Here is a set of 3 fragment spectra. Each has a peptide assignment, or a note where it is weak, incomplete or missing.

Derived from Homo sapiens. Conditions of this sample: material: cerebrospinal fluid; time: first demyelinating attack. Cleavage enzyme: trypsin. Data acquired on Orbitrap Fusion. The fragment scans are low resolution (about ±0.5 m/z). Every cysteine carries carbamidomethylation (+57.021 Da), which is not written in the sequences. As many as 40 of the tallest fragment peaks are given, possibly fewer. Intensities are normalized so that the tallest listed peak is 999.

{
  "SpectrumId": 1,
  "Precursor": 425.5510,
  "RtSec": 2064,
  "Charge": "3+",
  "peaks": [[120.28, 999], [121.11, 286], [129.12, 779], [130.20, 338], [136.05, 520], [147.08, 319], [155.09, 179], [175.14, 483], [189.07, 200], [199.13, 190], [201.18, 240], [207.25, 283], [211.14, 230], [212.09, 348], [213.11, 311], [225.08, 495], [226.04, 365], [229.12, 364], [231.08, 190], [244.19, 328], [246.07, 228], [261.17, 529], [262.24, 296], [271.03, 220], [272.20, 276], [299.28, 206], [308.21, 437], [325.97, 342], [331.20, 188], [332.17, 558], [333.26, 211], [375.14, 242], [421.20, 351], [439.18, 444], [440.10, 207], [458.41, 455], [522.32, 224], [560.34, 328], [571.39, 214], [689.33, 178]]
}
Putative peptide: VNEPSILEMSR
Match probability: 80%
Not ruled out: nothing close
Explained peaks:
mz,ion
175.14,y1
375.14,y3-H2O or y6++
522.32,y4

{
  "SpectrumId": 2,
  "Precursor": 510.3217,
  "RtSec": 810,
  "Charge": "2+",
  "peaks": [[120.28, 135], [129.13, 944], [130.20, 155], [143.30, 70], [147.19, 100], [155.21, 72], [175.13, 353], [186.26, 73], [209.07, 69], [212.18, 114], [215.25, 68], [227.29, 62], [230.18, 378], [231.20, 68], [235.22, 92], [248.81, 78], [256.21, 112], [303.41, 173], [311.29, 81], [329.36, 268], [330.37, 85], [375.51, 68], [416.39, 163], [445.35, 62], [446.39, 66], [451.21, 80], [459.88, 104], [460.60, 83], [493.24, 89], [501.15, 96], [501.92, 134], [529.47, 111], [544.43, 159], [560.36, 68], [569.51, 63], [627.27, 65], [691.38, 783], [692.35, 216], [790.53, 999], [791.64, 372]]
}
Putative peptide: TKVFQLKR
Match probability: 99%
Not ruled out: nothing close
Modifications: none
Elemental formula: C47H82N14O11
Cleavages seen: 7 of 7
Residues whose order the peaks leave open: none
Explained peaks:
mz,ion
120.28,imm. F
175.13,y1
212.18,b2-H2O
230.18,b2
303.41,y2
311.29,b3-H2O
329.36,b3
416.39,y3
459.88,y7++
544.43,y4
691.38,y5
692.35,y5 iso1
790.53,y6
791.64,y6 iso1

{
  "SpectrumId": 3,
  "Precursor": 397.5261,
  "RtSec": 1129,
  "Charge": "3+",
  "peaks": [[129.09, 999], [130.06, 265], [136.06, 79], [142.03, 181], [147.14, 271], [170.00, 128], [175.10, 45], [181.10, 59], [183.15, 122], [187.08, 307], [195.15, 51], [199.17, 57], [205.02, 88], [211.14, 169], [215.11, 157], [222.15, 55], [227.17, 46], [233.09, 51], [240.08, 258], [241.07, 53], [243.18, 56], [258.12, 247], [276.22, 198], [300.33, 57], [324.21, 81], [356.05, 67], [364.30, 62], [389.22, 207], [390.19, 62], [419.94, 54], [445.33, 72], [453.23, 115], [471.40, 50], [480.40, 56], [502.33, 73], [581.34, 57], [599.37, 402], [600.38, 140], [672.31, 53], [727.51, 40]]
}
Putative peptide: unidentified